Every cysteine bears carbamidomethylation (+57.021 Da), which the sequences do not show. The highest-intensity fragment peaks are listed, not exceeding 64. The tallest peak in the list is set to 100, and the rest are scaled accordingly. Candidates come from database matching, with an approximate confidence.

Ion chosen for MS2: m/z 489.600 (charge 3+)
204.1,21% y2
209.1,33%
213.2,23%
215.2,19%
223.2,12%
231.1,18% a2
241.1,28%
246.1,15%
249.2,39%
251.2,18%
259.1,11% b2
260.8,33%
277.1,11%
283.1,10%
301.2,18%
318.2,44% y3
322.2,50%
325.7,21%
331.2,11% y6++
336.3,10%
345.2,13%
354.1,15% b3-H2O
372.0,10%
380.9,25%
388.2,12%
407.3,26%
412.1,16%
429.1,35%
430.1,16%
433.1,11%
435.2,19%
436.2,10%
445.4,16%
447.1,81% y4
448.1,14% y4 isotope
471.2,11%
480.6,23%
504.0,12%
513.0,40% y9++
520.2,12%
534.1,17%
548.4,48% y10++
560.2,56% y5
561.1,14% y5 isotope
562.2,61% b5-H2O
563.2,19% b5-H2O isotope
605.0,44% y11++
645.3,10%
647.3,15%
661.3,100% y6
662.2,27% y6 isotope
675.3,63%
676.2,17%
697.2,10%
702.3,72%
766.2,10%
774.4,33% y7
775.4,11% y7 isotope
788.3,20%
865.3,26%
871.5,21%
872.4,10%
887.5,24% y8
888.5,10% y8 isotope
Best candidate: EELAHLITIENGK, 99%
PTMs: none; Molecular formula: C64H107N17O22; Calculated monoisotopic mass: 1465.7777 Da; Backbone bonds with an ion: 10 of 12; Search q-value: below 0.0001; Measured neutral mass: 1465.778 Da; Stretches of unproven order: G12-K13

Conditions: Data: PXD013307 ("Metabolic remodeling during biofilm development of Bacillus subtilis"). Origin (species): Bacillus subtilis subsp. subtilis NCIB 3610 = ATCC 6051 = DSM 10. Conditions of this sample: strain: NCIB 3610; material: pellicle biofilm cells; time: 28 h. Digestion protease: trypsin. Precursor fragmentation: HCD. Expect fragment mass errors of up to 0.5 m/z.